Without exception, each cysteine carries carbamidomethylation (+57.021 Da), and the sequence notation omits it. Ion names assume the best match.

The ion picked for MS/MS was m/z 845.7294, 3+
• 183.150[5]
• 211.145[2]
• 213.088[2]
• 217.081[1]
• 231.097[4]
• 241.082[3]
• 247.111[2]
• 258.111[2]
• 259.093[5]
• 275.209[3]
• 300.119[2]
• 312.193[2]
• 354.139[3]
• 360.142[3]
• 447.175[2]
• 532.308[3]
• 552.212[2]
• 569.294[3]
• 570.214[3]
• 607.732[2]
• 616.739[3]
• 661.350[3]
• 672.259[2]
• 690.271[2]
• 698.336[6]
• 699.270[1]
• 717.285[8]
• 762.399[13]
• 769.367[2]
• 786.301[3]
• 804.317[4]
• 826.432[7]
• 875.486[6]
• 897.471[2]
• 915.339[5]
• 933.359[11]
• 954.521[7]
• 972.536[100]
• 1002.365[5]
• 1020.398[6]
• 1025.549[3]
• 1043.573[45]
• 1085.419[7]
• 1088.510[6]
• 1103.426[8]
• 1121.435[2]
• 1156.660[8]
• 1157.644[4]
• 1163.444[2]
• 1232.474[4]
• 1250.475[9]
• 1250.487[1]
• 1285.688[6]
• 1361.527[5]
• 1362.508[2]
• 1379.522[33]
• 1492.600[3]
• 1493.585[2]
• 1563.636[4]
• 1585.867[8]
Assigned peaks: 275.209 is y2+, 532.308 is y4+, 661.350 is y5+, 762.399 is y6+, 875.486 is y7+, 972.536 is y8+, 1043.573 is y9+, 1156.660 is y10+, 1285.688 is y11+, 217.081 is b2+, 354.139 is b3+, 570.214 is b5+, 717.285 is b6+, 804.317 is b7+, 933.359 is b8+, 1020.398 is b9+, 1121.435 is b10+, 1250.475 is b11+, 1379.522 is b12+, 690.271 is b12++, 1492.600 is b13+, 1563.636 is b14+, 954.521 is y8-H2O+, 1025.549 is y9-H2O+, 552.212 is b5-H2O+, 699.270 is b6-H2O+, 786.301 is b7-H2O+, 915.339 is b8-H2O+, 1002.365 is b9-H2O+, 1103.426 is b10-H2O+, 1232.474 is b11-H2O+, 616.739 is b11-H2O++, 1361.527 is b12-H2O+, 183.150 is int(PL-CO), 211.145 is int(PL), 213.088 is int(TE-H2O), 231.097 is int(TE), 241.082 is int(EE-H2O), 259.093 is int(EE), 312.193 is int(PLT), 360.142 is int(TEE), 447.175 is int(ESTE), 569.294 is int(PLTEQ), 698.336 is int(PLTEQE)
Rank 1: TDHTDFSESTEEIAPLTEQEKK
Assignment confidence: 99%
Chemical formula: C107H167N27O44 | Precursor error: +0.1 ppm | Measured neutral mass: 2534.166 Da | Stretches of unproven order: T1-D2, T4-D5, Q19-E20

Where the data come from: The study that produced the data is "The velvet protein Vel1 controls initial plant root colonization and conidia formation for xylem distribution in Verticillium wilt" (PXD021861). Derived from Verticillium dahliae JR2. The sample: strain: JR2; material: mycelium; medium: potato dextrose medium; time: 72 h growth; extract: GFP-Trap affinity pull-down. Proteins were digested with trypsin. Instrument used: Q Exactive HF. Where isotope peaks gave a fragment's charge, it was converted to its singly charged m/z.